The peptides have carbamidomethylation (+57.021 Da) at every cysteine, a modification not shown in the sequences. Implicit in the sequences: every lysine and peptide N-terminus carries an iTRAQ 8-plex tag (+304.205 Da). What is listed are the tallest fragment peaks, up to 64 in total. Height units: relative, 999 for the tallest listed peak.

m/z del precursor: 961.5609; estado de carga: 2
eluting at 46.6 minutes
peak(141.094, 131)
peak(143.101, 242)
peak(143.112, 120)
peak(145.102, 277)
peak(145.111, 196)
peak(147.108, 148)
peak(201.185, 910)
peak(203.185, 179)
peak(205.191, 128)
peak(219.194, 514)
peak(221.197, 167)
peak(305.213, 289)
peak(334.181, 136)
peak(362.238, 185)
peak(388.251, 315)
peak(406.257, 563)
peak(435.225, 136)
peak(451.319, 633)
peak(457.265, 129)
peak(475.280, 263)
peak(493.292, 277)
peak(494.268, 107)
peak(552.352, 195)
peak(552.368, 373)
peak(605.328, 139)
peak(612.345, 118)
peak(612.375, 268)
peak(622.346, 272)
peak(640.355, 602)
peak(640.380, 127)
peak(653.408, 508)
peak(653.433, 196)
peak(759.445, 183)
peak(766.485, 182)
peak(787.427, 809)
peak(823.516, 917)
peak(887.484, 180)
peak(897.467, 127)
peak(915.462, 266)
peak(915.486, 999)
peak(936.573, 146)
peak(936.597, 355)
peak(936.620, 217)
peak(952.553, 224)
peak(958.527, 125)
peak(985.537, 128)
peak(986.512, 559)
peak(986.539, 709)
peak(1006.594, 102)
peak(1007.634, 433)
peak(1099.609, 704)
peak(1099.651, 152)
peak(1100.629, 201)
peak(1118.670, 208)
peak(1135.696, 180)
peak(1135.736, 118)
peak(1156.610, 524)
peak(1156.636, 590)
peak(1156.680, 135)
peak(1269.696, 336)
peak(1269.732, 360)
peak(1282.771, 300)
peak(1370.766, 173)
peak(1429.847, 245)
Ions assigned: 305.213 -> whole tag | 406.257 -> b1 | 451.319 -> y1 | 475.280 -> b2-H2O | 493.292 -> b2 | 552.368 -> y2 | 612.375 -> a3 | 622.346 -> b3-H2O | 640.355 -> b3 | 653.408 -> y3 | 766.485 -> y4 | 787.427 -> b4 | 823.516 -> y5 | 897.467 -> b5-H2O | 915.486 -> b5 | 936.597 -> y6 | 952.553 -> precursor-H2O^2 | 958.527 -> a6 | 986.512 -> b6 | 1007.634 -> y7 | 1099.609 -> b7 | 1118.670 -> y8-NH3 | 1135.696 -> y8 | 1156.636 -> b8 | 1269.732 -> b9 | 1282.771 -> y9 | 1370.766 -> b10 | 1429.847 -> y10
Best match: TSFFQALGITTK
How sure: 99%
Modifications: only the fixed ones
Molecular formula: C75[13C]14H144N20[15N]2O24
Precursor error: -3.2 ppm
Taxon: Mus musculus
Measured neutral mass: 1921.107 Da

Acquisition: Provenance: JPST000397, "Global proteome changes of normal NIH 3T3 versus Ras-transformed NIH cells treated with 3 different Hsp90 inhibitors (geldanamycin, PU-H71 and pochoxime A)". The origin of the sample is Mus musculus. Sample conditions: material: cultured fibroblast cells; time: 24 h treatment; medium: DMEM with 10% fetal bovine serum; mixed in run: normal NIH-3T3 and Ras-transformed NIH-3T3 cells treated with vehicle (DMSO), geldanamycin, PU-H71 or pochoxime A. Proteins were digested with trypsin. Measured on TripleTOF 5600.